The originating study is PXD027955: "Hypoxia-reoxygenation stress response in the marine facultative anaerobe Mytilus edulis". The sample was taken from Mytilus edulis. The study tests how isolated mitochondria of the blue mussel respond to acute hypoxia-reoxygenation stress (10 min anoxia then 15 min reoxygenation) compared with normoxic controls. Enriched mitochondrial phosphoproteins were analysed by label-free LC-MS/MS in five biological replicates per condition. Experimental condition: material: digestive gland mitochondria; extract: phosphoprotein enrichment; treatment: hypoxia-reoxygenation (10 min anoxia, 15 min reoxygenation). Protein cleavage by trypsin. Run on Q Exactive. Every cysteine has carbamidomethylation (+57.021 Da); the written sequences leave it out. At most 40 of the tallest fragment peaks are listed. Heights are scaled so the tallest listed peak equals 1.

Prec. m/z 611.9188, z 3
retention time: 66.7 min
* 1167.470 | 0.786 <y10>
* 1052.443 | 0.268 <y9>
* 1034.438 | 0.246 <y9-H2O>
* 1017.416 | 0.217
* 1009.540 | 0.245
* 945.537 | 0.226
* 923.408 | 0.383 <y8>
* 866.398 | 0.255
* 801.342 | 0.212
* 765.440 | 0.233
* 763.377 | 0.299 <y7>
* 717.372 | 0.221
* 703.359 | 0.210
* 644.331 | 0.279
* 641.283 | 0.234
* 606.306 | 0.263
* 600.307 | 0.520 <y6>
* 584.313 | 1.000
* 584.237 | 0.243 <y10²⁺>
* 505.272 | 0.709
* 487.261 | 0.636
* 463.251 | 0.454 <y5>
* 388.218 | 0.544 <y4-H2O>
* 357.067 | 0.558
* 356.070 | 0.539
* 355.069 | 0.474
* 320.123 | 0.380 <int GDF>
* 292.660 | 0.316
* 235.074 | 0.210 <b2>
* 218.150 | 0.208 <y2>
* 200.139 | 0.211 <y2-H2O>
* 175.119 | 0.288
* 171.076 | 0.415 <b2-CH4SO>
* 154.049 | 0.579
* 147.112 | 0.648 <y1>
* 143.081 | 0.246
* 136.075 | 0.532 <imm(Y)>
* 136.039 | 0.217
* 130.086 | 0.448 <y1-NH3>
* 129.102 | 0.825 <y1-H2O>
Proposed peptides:
* SM(+15.99)GDFLDECYHGTSAK, probability 0.99
Mods: oxidation on M2
Chemical formula: C76H112N20O29S2
Precursor mass error: +0.0 ppm
Intensity explained: 48%
Bonds covered: 9 of 15
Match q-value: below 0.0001
Protein: Uncharacterized protein (MEDL_56163, A0A8S3UCR0)
Protein positions: 747-762
Species: Mytilus edulis
Measured neutral mass: 1832.735 Da
Residues whose order the peaks leave open: S1-M2, G3-L6, G12-S14